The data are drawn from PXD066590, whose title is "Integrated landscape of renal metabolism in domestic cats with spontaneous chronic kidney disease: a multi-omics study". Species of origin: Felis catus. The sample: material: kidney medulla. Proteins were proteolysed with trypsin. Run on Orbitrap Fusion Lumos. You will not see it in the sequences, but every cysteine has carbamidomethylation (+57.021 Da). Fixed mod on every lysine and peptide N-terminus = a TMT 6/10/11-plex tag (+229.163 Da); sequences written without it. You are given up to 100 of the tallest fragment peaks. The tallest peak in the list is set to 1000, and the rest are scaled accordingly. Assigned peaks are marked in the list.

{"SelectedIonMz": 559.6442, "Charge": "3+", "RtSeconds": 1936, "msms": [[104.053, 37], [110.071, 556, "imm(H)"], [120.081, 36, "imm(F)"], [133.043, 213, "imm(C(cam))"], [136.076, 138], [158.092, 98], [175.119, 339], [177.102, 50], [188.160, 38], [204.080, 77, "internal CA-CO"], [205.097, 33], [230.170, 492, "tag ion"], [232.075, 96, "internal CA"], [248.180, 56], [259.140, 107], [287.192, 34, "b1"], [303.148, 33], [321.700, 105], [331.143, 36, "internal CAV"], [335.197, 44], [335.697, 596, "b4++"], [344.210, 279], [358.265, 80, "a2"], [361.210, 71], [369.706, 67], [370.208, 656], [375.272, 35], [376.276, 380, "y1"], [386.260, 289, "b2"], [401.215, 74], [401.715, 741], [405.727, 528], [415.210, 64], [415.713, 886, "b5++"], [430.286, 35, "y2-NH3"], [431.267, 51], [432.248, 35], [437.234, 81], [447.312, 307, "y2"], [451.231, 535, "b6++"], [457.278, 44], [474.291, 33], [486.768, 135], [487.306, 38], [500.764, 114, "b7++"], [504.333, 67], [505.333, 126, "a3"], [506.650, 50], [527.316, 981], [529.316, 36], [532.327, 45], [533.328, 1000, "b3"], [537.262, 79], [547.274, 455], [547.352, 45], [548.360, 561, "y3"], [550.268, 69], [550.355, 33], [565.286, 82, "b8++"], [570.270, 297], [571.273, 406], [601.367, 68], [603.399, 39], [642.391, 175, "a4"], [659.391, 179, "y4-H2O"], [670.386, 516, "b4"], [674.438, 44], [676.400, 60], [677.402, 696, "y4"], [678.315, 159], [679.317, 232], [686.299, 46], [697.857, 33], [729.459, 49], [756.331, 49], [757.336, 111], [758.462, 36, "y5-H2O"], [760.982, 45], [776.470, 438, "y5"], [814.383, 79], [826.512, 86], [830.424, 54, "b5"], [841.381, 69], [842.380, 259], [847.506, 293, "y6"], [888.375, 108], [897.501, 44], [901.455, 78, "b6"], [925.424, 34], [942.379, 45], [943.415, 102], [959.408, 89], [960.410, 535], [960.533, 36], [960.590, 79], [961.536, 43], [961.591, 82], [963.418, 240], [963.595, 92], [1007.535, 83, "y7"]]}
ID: GVFHCAVETAK
Match confidence: 99%
Alternatives: n/a
Modified residues: only the fixed ones | Calculated mass: 1675.9122 Da | Matched intensity: 49% | Bond coverage: 10 of 10 | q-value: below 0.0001 | Taxon: Felis catus